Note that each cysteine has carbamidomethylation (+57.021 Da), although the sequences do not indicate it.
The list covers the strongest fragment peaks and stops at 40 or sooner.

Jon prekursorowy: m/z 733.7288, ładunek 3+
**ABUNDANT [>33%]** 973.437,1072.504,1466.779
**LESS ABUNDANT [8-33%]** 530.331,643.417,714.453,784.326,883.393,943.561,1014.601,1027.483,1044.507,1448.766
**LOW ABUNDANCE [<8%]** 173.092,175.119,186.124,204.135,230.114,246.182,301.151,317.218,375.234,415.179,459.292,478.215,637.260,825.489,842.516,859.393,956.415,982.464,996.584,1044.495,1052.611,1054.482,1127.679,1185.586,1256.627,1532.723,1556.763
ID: SGSDIRDQNVLATQAIANVVK - near certain
Mass error: -0.4 ppm | Share of listed intensity explained: 53% | Bond coverage: 11 of 20 | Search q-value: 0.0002 | Observed mass: 2198.165 Da | Residues the ladder does not order: S1-Q8, N18-V19, V20-K21
Fragment matches:
| m/z | ion |
|---|---|
| 973.437 | b9 |
| 1072.504 | b10 |
| 714.453 | y7 |
| 1014.601 | y10 |
| 1044.507 | a10 |
| 943.561 | y9 |
| 643.417 | y6 |
| 530.331 | y5 |
| 1256.627 | b12 |
| 1127.679 | y11 |
| 842.516 | y8 |
| 1185.586 | b11 |
| 956.415 | b9-17 |
| 230.114 | TQ internal |
| 996.584 | y10-18 |
| 1556.763 | b15 |
| 459.292 | y4 |
| 478.215 | b9-18^2 |
| 246.182 | y2 |
| 825.489 | y8-17 |
| 859.393 | b8 |
| 301.151 | ATQ internal |
| 173.092 | AT internal |

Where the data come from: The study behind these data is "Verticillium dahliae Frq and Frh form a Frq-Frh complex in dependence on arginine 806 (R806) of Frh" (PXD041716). Sample from Verticillium dahliae JR2. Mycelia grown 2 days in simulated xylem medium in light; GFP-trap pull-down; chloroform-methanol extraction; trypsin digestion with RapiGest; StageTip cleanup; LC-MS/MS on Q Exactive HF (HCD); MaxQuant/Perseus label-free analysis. Conditions of this sample: strain: JR2; material: mycelium; medium: simulated xylem medium; time: 2 days; extract: GFP pull-down eluate. Peptides were produced with trypsin as the protease. Instrument | Q Exactive HF. The software merged each recognised isotope cluster into one peak at charge 1.